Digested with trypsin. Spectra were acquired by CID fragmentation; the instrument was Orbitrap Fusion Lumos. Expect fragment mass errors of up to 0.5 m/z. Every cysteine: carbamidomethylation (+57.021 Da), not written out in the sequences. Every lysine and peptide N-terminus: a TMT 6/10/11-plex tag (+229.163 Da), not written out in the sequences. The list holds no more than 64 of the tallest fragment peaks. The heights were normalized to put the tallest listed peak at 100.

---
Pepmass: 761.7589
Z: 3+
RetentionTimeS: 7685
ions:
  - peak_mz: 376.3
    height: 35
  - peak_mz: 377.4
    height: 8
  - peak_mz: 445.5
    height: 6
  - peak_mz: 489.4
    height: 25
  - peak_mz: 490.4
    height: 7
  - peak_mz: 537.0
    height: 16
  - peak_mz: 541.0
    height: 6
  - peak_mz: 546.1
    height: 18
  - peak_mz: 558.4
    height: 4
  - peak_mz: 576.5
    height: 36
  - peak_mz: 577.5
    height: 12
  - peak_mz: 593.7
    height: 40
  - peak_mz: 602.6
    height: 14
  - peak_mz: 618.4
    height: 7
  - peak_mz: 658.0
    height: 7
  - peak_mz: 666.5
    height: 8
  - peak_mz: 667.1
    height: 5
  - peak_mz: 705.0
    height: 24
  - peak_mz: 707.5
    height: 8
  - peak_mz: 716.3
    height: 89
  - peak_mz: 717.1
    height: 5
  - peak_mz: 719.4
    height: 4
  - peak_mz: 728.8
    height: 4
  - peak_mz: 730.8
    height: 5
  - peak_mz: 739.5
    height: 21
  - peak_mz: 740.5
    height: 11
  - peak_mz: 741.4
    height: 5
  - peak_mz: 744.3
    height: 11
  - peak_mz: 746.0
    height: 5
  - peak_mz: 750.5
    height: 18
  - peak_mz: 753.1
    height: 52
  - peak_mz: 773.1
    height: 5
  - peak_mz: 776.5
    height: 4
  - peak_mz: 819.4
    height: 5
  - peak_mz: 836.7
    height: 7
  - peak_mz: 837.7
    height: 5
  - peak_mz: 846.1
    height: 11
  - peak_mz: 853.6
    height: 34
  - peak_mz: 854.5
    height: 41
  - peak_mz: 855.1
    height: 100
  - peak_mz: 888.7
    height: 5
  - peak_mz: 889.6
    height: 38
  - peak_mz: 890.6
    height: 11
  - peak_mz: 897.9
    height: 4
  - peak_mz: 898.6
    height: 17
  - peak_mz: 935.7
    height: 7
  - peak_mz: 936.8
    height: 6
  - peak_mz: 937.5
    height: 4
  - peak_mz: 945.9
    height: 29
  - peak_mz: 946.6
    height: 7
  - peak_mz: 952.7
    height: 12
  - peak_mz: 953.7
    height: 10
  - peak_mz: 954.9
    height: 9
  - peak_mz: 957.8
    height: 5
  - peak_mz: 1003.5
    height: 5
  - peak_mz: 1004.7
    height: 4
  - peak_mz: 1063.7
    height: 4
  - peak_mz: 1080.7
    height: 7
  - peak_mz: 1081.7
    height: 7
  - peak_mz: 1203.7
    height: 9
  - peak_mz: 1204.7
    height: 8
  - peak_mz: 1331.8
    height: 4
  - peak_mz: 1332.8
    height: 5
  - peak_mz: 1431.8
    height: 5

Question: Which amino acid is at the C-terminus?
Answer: Lysine, K.

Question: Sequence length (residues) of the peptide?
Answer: A total of 17 residues.

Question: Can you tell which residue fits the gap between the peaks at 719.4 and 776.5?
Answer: Delta = 57.1; match: glycine (G) (residue mass 57.0).

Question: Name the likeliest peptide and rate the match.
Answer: ETSATGINSLQVNYSLK (0.99)

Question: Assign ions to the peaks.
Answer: y1 +K (376.3), y2 +L (489.4), y3 +S (576.5), y4 +Y (739.5), y5 +N (853.6), y6 +V (952.7), y7 +Q (1080.7), y7^2 (541.0), b4 (618.4), b5 +T (719.4), b6 +G (776.5), b7 +I (889.6), b8 +N (1003.5), b9^2 +S (546.1), b10 +L (1203.7), b10^2 (602.6), b11 +Q (1331.8), b11^2 (666.5), b12^2 +V (716.3), b13^2 +N (773.1), b14^2 +Y (854.5), y3-H2O (558.4), y7-NH3 (1063.7), b9-H2O^2 (537.0), b10-H2O^2 (593.7), y1 13C (377.4), y2 13C (490.4), y3 13C (577.5), y4 13C (740.5), b7 13C (890.6), b8 13C (1004.7), b10 13C (1204.7)